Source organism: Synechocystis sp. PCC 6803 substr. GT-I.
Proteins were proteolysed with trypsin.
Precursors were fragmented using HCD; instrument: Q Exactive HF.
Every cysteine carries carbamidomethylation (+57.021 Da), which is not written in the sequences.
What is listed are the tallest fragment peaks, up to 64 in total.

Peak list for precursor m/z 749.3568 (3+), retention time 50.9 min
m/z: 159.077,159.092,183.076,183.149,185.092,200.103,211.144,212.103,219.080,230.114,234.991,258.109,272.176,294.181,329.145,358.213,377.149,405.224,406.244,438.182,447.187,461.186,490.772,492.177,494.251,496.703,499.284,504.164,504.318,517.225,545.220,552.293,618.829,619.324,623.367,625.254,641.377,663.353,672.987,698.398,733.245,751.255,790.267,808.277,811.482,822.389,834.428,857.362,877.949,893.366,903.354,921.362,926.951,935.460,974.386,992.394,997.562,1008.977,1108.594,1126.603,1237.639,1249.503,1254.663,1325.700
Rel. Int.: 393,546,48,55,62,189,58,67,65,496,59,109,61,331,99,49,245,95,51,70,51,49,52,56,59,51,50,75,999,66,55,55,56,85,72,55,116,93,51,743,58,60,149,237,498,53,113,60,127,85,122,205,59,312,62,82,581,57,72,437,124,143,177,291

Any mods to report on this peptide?
Yes, this peptide carries oxidation on M4 and deamidation on N5.

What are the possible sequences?
  TGAM[+15.9949]N[+0.9840]SGDGIAQEWIGHPIFK: confident, 99%

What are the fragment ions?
{"y2": 294.18, "y4": 504.32, "y5": 641.38, "y6": 698.40, "y7": 811.48, "y7(2+)": 406.24, "y8": 997.56, "y8(2+)": 499.28, "y9": 1126.60, "y10": 1254.66, "y11": 1325.70, "y11(2+)": 663.35, "y15(2+)": 834.43, "y16(2+)": 877.95, "y17(2+)": 935.46, "y18(2+)": 1008.98, "y18(3+)": 672.99, "b2": 159.08, "b3": 230.11, "b4": 377.15, "b5": 492.18, "b8": 751.26, "b9": 808.28, "b10": 921.36, "b11": 992.39, "b13": 1249.50, "y8-NH3(2+)": 490.77, "y9-H2O": 1108.59, "y10-NH3": 1237.64, "y10-H2O(2+)": 618.83, "y10-NH3(2+)": 619.32, "y17-NH3(2+)": 926.95, "b3-H2O": 212.10, "b8-H2O": 733.25, "b9-H2O": 790.27, "b10-CH4SO": 857.36, "b10-H2O": 903.35, "b11-H2O": 974.39, "a10": 893.37, "internal PI-CO": 183.15, "internal AQ": 200.10, "internal PI": 211.14, "internal AM[+15.9949]": 219.08, "internal QE": 258.11, "internal AQE": 329.15, "internal PIF": 358.21, "internal IGHP": 405.22, "internal WIGH": 494.25, "W immonium": 159.09}